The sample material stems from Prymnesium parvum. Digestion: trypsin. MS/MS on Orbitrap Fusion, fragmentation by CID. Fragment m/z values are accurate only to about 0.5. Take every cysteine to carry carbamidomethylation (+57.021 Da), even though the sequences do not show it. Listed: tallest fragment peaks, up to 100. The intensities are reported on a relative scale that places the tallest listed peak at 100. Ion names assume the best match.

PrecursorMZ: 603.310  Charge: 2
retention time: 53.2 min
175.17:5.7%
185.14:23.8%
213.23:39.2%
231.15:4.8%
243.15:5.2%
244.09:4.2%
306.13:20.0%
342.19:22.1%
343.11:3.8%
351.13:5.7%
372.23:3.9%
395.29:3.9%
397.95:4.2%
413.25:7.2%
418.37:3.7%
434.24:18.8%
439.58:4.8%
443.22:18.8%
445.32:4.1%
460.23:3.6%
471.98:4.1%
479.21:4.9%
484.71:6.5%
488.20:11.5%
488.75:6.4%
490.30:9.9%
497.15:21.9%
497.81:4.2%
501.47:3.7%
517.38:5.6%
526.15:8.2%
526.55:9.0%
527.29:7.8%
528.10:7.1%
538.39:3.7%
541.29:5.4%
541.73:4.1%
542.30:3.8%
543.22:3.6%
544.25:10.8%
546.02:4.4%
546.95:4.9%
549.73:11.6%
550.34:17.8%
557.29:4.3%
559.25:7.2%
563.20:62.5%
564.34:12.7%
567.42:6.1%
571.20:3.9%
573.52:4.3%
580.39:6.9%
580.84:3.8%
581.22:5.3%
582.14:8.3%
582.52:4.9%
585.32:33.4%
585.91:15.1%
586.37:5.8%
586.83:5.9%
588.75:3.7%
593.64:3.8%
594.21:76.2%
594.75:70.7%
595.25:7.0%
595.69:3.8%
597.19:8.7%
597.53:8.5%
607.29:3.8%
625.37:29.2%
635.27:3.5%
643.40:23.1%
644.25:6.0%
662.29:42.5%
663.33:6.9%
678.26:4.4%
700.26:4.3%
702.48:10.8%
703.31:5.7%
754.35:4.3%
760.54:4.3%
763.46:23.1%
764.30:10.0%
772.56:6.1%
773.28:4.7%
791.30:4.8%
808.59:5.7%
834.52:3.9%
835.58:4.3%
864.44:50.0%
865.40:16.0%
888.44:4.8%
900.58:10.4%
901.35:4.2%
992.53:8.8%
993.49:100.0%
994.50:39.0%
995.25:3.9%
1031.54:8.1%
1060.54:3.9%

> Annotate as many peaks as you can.
y(1) at 175.17; a(2) at 185.14; b(2) at 213.23; y(2) at 306.13; b(3) at 342.19; y(3) at 434.24; b(4) at 443.22; y(8)-H2O++ at 488.20; y(8)++ at 497.15; b(5) at 544.25; y(4) at 563.20; y(4) iso1 at 564.34; precursor-H2O++ at 594.21; b(6)-H2O at 625.37; b(6) at 643.40; y(5) at 662.29; y(5) iso1 at 663.33; b(7)-H2O at 754.35; y(6) at 763.46; y(6) iso1 at 764.30; y(7) at 864.44; y(7) iso1 at 865.40; b(8) at 900.58; y(8) at 993.49; y(8) iso1 at 994.50; b(9) at 1031.54

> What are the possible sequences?
LVETTVEQMR
Confidence in the match: 99%

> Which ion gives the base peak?
Assignment for m/z 993.49: y(8), i.e. the last 8 residues (ETTVEQMR), charge 1+.